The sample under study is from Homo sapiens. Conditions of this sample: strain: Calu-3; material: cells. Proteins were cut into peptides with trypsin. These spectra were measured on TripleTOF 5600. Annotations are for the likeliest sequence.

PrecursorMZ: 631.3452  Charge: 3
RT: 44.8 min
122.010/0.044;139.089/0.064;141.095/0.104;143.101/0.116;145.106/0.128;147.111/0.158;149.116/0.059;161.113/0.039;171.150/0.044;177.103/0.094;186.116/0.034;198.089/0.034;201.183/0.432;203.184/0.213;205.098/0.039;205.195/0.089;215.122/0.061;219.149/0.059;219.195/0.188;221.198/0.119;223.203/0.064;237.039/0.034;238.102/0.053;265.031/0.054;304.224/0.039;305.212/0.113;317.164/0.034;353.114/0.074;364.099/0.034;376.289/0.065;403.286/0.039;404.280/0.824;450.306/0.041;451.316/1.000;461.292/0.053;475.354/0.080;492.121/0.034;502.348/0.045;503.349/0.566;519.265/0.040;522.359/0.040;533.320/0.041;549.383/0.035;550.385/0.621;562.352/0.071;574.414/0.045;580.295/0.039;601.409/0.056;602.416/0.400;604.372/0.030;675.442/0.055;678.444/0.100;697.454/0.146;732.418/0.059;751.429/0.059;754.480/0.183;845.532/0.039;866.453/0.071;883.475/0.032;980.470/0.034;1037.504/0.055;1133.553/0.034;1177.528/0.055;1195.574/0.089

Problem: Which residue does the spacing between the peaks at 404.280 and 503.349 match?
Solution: Observed 99.069, residue mass 99.068, matched to valine (V).

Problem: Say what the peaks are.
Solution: {"y1 +K[iTRAQ8plex]": 451.316, "y2 +V": 550.385, "y3 +F": 697.454, "y4 +G": 754.480, "b1 +[iTRAQ8plex]-V": 404.280, "b2 +V": 503.349, "b3 +V": 602.416, "b7": 1037.504, "b9 +TG": 1195.574, "a1": 376.289, "a2": 475.354, "internal GF-CO": 177.103, "internal GF": 205.098, "internal C[Methylthio]D": 265.031, "internal VC[Methylthio]D": 364.099, "cleaved tag": 305.212}

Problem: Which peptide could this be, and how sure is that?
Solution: [iTRAQ8plex]-VVVC[Methylthio]DNGTGFVK[iTRAQ8plex]
Probability: 0.99

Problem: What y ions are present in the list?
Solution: y1, y2, y3 and y4.

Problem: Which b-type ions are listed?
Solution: b1, b2, b3, b7 and b9.

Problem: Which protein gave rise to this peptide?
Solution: Actin-related protein 2 (ACTR2, P61160), residues 8 to 19.